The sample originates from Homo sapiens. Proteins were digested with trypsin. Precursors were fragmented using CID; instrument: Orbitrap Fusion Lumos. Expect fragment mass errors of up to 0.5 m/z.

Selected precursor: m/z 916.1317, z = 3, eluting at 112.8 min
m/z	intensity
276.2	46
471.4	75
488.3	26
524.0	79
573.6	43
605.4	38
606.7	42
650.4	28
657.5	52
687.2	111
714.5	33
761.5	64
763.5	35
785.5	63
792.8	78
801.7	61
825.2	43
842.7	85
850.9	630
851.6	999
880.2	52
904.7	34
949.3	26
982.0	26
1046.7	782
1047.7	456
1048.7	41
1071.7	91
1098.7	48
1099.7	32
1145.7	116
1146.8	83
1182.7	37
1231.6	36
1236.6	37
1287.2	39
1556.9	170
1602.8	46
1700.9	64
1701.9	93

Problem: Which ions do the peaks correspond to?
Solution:
276.2 → y2
471.4 → b3
524.0 → y10 2+
573.6 → y11 2+
605.4 → y5
657.5 → b4
714.5 → b5
763.5 → y7
785.5 → b6
801.7 → b13 2+
825.2 → y15 2+
850.9 → b14 2+
880.2 → y16-H2O 2+
949.3 → b16 2+
1046.7 → y10
1047.7 → y10 isotope
1071.7 → b19 2+
1098.7 → b9
1099.7 → b9 isotope
1145.7 → y11
1146.8 → y11 isotope
1700.9 → b14

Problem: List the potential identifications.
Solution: (+229.16)-AAVWGAQGQNC(+57.02)TQVPVSSASELTR (99%)

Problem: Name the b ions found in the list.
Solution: b3, b4, b5, b6, b9, b13, b14, b16 and b19.

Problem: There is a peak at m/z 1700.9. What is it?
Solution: That peak, m/z 1700.9, is b14: the first 14 residues (AAVWGAQGQNCTQV), charge 1+.